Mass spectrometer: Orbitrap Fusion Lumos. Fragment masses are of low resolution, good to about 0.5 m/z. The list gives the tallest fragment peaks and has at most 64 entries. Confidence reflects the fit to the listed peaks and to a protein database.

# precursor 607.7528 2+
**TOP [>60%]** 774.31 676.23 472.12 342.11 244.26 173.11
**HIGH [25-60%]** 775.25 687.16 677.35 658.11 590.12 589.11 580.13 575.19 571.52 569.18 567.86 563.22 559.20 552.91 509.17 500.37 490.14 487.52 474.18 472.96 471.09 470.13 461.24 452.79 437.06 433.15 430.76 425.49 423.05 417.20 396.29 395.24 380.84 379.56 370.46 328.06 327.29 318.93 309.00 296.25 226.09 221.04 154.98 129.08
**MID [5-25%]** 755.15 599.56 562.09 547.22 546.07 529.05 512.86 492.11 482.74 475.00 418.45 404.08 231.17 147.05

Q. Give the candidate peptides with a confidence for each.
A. [Gln->pyro-Glu]-QETVSDFT[Phospho]PK
Chance of being right: 95%

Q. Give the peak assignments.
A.
129.08,y1-H2O
147.05,y1
226.09,y2-H2O
244.26,y2
327.29,y3-H3PO4
342.11,b3
474.18,y4-H3PO4
559.20,parent-H3PO4++
676.23,y6-H3PO4
677.35,y6-H3PO4 iso1
687.16,y5
774.31,y6
775.25,y6 iso1

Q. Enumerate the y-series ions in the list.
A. y1, y2, y5 and y6.

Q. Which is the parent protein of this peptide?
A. Pre-mRNA-processing factor 40 homolog A (Prpf40a, Q9R1C7), residues 362 to 371.

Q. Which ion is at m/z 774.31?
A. Ion y6 is the peak at m/z 774.31: the last 6 residues (SDFTPK), charge 1+.

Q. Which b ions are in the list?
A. b3.